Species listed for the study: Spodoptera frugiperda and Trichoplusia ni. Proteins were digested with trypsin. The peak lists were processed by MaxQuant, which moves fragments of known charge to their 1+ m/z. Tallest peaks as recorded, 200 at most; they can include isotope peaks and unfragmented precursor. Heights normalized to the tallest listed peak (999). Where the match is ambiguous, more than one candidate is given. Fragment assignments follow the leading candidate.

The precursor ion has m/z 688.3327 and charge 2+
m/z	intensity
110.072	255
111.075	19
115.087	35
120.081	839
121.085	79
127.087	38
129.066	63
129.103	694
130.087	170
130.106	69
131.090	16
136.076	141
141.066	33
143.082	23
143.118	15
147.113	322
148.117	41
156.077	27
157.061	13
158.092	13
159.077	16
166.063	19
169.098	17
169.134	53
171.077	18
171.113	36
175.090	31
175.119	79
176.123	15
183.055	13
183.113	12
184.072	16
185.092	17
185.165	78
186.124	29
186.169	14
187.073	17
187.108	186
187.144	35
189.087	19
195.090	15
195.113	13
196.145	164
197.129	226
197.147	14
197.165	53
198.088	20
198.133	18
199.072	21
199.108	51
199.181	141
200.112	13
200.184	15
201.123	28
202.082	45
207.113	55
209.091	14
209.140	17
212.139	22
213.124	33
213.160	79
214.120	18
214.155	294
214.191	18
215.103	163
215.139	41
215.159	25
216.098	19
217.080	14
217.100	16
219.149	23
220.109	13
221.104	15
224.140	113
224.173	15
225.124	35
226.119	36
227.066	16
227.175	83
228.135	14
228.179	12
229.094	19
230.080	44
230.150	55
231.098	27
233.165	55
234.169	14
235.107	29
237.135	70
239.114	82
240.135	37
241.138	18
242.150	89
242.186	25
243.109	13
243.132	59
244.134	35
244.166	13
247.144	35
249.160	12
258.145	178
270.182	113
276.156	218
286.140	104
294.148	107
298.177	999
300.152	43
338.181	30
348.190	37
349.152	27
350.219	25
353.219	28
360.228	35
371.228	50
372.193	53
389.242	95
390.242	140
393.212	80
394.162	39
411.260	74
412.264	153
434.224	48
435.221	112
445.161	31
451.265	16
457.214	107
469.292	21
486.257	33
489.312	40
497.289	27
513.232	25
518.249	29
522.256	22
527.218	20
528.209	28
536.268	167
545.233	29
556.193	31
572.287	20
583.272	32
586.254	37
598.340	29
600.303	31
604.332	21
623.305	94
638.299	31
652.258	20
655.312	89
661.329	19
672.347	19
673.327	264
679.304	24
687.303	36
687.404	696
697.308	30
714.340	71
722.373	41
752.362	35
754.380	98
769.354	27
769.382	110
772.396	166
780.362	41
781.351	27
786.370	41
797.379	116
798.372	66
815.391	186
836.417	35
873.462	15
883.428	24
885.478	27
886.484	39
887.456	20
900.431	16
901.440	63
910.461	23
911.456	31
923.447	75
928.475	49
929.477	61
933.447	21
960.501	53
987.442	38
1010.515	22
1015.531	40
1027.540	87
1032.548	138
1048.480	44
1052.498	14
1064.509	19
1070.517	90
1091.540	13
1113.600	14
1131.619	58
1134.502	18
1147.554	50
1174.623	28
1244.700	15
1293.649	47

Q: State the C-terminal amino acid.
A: Lysine, written K.

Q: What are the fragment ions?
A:
147.113	y1
294.148	y2
457.214	y3
586.254	y4
786.370	y6
987.442	y8
242.150	b2
129.103	y1-18
130.087	y1-17
230.150	y2-64
393.212	y3-64
522.256	y4-64
623.305	y5-64
722.373	y6-64
836.417	y7-64
923.447	y8-64
1070.517	y9-64
224.140	b2-18
225.124	b2-17
372.193	b3-17
572.287	b5-18
772.396	b7-18
901.440	b8-18
1064.509	b9-18
214.155	a2
348.190	int LFS
349.152	int FSN
394.162	int TEY
120.081	imm. F
136.076	imm. Y
121.085	imm. F M+1
130.106	y1-18 M+1
131.090	y1-17 M+1
148.117	y1 M+1

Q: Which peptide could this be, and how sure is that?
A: QLFSNVTEYM(+15.99)K (confident, 99%)

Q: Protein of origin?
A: SFRICE_005843 (SFRICE_005843, A0A2H1W1N7, Spodoptera frugiperda), residues 773 to 783 (not unique: other genes encoding it, 1).